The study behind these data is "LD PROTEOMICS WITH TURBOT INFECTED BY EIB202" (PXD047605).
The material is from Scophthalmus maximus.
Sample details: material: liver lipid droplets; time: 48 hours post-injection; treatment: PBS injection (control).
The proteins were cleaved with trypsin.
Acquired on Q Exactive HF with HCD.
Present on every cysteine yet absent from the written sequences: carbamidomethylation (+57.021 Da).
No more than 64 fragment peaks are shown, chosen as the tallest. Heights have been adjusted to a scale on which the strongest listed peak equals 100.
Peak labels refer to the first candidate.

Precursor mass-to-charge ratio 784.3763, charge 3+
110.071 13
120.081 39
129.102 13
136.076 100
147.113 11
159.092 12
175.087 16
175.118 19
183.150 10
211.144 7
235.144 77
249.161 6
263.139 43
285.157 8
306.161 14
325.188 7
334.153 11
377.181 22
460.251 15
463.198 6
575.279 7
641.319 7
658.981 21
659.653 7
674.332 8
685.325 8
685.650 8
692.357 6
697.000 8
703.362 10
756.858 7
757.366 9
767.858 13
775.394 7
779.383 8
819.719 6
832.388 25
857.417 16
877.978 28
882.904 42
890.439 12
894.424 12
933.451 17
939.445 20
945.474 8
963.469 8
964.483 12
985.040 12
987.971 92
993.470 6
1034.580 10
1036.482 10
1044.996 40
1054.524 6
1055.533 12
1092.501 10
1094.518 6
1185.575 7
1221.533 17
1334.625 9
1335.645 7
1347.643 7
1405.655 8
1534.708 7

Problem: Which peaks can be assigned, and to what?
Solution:
imm Y	136.076
y1	175.118
internal-PL-CO	183.150
internal-PL	211.144
a2	235.144
b2	263.139
internal-NPL	325.188
b3	377.181
y4	460.251
y5	575.279
internal-PLTEEA	641.319
y17^3	658.981
y18^3	697.000
y13^2	767.858
y14^2	832.388
y15^2	882.904
y16^2	939.445
y8	963.469
y17^2	987.971
y18-NH3^2	1036.482
y18^2	1044.996
y9	1092.501
y19^2	1094.518
y10	1221.533
y11	1334.625
y12	1405.655
y13	1534.708

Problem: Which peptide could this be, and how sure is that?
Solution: YVNPLTEEAIEEMEKDGVER 0.99